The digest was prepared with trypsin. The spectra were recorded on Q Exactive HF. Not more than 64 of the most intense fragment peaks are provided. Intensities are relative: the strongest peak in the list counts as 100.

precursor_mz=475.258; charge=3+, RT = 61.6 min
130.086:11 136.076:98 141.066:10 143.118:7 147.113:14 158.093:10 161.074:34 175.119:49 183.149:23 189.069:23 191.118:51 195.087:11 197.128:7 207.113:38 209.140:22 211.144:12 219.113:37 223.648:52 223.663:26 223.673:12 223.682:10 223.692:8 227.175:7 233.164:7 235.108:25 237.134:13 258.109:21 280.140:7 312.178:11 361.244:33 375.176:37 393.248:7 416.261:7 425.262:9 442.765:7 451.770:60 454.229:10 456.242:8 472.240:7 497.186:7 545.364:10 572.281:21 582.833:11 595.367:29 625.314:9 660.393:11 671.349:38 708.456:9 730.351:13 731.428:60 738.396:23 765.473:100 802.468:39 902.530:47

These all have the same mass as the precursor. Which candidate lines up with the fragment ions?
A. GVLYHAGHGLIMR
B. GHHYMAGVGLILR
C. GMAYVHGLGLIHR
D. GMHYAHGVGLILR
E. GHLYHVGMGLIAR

Best fit: C

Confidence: 0.99
Fragment assignments: 765.473 -> y7; 136.076 -> Imm-Y; 451.770 -> y8^2+; 175.119 -> y1; 902.530 -> y8; 161.074 -> a2; 595.367 -> y5; 189.069 -> b2; 312.178 -> y2; 582.833 -> y10^2+; 158.093 -> y1-NH3; 708.456 -> y6; 425.262 -> y3